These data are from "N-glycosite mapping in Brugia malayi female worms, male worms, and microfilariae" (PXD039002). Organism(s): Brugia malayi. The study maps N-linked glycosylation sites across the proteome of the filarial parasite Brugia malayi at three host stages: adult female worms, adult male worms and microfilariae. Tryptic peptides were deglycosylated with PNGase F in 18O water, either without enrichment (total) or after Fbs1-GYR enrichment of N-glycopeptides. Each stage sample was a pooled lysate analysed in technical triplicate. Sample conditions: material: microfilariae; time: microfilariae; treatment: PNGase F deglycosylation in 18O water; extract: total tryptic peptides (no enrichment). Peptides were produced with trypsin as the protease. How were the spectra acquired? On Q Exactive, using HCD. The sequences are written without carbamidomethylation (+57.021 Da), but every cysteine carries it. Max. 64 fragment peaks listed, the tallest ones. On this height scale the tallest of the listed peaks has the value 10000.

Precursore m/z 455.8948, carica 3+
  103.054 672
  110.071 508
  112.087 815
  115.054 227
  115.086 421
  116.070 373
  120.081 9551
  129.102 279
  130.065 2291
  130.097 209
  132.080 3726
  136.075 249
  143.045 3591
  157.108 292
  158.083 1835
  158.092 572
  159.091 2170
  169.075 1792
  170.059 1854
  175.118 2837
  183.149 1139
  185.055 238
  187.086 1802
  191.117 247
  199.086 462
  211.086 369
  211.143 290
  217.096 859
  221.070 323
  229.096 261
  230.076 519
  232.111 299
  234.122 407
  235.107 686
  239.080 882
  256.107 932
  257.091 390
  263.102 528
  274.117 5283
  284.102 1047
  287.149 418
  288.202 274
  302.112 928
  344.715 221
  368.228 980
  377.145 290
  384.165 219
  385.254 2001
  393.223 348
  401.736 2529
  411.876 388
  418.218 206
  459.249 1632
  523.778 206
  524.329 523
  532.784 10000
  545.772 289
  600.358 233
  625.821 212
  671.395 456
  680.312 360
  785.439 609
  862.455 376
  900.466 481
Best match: DWFDNFRPIR (confidence 99%)
Modifications: none
Molecular formula: C64H88N18O16
Calculated monoisotopic mass: 1364.6626 Da
Precursor mass error: +0.0 ppm
Backbone bonds with an ion: 8 of 9
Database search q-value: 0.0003
Protein match: Bm8701 (Bm8701, A0A0H5S1Y9)
Position in protein: 64-73
Taxon: Brugia malayi
Observed mass: 1364.663 Da
Fragment ions:
112.087 immonium R-NH3
120.081 immonium F
157.108 y1-H2O
158.092 y1-NH3
159.091 immonium W
175.118 y1
183.149 internal-PI-CO
211.143 internal-PI
230.076 internal-DN
235.107 internal-FD-CO
263.102 internal-FD
274.117 a2
284.102 b2-H2O
288.202 y2
302.112 b2
344.715 y5^2
368.228 y3-NH3
377.145 internal-FDN
385.254 y3
393.223 y6-NH3^2
401.736 y6^2
418.218 internal-NFR
459.249 y7^2
523.778 y8-H2O^2
524.329 y4-NH3
532.784 y8^2
625.821 y9^2
671.395 y5-NH3
785.439 y6-NH3
900.466 y7-NH3